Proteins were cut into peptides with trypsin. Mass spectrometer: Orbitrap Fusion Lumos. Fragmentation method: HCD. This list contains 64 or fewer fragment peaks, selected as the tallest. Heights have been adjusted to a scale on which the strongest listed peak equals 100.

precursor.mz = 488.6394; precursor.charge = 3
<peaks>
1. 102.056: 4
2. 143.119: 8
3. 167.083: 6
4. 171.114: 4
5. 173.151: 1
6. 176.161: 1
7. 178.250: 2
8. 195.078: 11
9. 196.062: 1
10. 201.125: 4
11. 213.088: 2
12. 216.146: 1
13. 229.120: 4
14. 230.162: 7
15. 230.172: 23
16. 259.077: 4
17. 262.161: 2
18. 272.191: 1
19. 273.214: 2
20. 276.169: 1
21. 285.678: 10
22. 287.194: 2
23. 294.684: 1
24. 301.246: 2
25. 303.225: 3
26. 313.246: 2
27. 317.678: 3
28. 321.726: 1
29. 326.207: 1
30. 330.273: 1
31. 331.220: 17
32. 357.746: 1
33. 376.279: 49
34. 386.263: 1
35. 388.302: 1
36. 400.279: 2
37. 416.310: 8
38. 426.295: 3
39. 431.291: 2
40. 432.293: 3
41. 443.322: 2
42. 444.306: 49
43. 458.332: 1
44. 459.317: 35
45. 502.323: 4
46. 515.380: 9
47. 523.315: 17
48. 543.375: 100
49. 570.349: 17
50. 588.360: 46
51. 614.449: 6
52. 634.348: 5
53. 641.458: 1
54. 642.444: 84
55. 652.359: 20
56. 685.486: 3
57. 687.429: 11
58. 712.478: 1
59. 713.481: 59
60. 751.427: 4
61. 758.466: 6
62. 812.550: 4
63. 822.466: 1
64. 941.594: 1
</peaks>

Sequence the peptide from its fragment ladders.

A neutral mass of 1462.896 Da follows from the precursor at m/z 488.6394 with charge 3+.

From a start of water plus a proton (19.018), the y ions read from the C-terminal end:
y1 376.279: +357.261 = K(+229.16)
y2 523.315: +147.036 = M(+15.99)
y3 652.359: +129.044 = E
y4 751.427: +99.068 = V
y5 822.466: +71.039 = A
Spacing between the final y ion and MH+: 641.44 = a gap of unknown composition

From the N-terminus, the b series, with one proton (1.007) as its origin:
b1 331.220: +330.213 = T with the terminal +229.16
b2 444.306: +113.086 = L/I
b3 543.375: +99.069 = V
b4 642.444: +99.069 = V
b5 713.481: +71.037 = A
b6 812.550: +99.069 = V
b7 941.594: +129.044 = E
Difference between MH+ less water and the last b ion: 504.30 = a mass that would fit K(+229.16) + M(+15.99)

The matching sequence is (tmt)-TIVVAVEM(ox)K(tmt), which has a calculated mass of 1462.883 Da. The masses do not tell L from I, so that choice is not read from the ladders.

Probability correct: 0.99
Matched peaks:
- imm. E, 102.056
- internal-VA-CO, 143.119
- internal-VA, 171.114
- internal-VE-CO, 201.125
- internal-VE, 229.120
- y2-CH4SO²⁺, 230.162
- cleaved tag, 230.172
- y2²⁺, 262.161
- a1, 303.225
- y3-H2O²⁺, 317.678
- b1, 331.220
- y1, 376.279
- a2, 416.310
- b2-H2O, 426.295
- b2, 444.306
- y2-CH4SO, 459.317
- a3, 515.380
- y2, 523.315
- b3, 543.375
- y3-CH4SO, 588.360
- a4, 614.449
- y3-H2O, 634.348
- b4, 642.444
- y3, 652.359
- a5, 685.486
- y4-CH4SO, 687.429
- b5, 713.481
- y4, 751.427
- y5-CH4SO, 758.466
- b6, 812.550
- y5, 822.466
- b7, 941.594